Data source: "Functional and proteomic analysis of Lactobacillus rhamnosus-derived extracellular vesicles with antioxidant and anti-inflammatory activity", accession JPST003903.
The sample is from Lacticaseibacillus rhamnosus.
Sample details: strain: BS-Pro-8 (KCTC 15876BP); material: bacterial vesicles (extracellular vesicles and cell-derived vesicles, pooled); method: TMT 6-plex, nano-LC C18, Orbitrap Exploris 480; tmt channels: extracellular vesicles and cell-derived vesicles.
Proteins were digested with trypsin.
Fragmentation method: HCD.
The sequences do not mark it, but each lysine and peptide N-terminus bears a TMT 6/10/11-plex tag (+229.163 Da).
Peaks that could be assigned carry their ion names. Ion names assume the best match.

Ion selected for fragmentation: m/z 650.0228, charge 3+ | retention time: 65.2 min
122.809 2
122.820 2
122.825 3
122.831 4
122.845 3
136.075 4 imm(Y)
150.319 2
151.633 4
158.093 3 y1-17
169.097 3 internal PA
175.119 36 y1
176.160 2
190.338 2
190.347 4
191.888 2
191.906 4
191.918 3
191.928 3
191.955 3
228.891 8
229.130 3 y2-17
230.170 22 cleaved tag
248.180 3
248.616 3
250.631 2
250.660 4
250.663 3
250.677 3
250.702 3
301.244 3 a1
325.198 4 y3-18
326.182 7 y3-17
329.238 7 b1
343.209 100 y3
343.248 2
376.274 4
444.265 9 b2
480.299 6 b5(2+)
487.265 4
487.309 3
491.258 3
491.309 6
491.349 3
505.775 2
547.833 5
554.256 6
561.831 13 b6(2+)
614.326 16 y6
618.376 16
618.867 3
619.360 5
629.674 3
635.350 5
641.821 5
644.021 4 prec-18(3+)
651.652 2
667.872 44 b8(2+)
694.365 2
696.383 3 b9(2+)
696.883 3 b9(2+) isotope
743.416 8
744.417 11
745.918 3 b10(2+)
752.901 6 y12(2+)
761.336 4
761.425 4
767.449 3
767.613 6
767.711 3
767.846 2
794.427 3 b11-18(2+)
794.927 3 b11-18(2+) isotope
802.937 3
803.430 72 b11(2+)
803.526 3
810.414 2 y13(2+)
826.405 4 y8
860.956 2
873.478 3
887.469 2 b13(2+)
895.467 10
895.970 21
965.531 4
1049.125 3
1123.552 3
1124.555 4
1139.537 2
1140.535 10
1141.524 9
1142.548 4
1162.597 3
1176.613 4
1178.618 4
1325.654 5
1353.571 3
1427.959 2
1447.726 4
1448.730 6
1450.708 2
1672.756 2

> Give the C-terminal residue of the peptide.
Arginine, symbol R.

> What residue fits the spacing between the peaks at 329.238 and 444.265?
The residue mass of aspartate (D) is 115.027, which matches the gap of 115.027.

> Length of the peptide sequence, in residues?
The peptide is 14 residues long.

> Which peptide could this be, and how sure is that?
1. VDTGKYPDGVDPAR	0.99